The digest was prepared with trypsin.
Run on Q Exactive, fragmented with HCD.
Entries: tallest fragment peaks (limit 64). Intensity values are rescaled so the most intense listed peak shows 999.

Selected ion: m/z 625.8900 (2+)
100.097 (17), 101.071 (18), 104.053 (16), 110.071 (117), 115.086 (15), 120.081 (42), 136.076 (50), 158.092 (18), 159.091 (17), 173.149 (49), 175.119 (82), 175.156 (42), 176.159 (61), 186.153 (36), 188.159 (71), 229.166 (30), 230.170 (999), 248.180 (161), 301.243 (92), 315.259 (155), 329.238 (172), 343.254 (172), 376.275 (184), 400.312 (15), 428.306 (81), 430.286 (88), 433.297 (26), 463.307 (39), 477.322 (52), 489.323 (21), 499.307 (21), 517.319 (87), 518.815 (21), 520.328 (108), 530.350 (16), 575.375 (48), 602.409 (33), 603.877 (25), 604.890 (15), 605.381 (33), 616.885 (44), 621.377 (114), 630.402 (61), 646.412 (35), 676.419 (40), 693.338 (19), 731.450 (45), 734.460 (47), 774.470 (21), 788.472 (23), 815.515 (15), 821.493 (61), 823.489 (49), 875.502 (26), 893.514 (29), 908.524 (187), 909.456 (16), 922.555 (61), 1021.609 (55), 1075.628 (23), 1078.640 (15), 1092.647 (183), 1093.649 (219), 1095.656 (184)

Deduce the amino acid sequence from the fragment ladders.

For the precursor at m/z 625.8900 in charge state 2+, the neutral mass is 1249.765 Da.

y-ion series, C-terminus onward, starting at 19.018 (water plus a proton):
y1 376.275: +357.257 = K(+229.16)
y2 463.307: +87.032 = S
y3 520.328: +57.021 = G
y4 621.377: +101.049 = T
y5 734.460: +113.083 = L/I
y6 821.493: +87.033 = S
y7 908.524: +87.031 = S
The last y ion falls 342.25 short of MH+, which corresponds to L/I with the terminal +229.16

From the N-terminus, the b series, with one proton (1.007) as its origin:
b1 343.254: +342.247 = L/I with the terminal +229.16
b2 430.286: +87.032 = S
b3 517.319: +87.033 = S
b4 630.402: +113.083 = L/I
b5 731.450: +101.048 = T
b6 788.472: +57.022 = G
b7 875.502: +87.030 = S
Going from the last b ion to the whole peptide (MH+ minus water): 357.26 = K(+229.16)

Match: (+229.16)-ISSLTGSK(+229.16), calculated mass 1249.765 Da. The masses do not tell L from I, so that choice is not read from the ladders.

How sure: 0.99
Fragment annotation:
376.275 → y1
463.307 → y2
520.328 → y3
621.377 → y4
734.460 → y5
821.493 → y6
908.524 → y7
343.254 → b1
430.286 → b2
517.319 → b3
630.402 → b4
731.450 → b5
788.472 → b6
875.502 → b7
499.307 → b3-H2O
315.259 → a1
489.323 → a3
602.409 → a4
616.885 → precursor-H2O²⁺
230.170 → whole tag
Probably mixed in: (+229.16)-VVFAQTK(+229.16) (2+, m/z 625.90): b2 428.306, y2 477.322, b3 575.375, y3 605.381, b4 646.412, y4 676.419, b5 774.470, y5 823.489, y6 922.555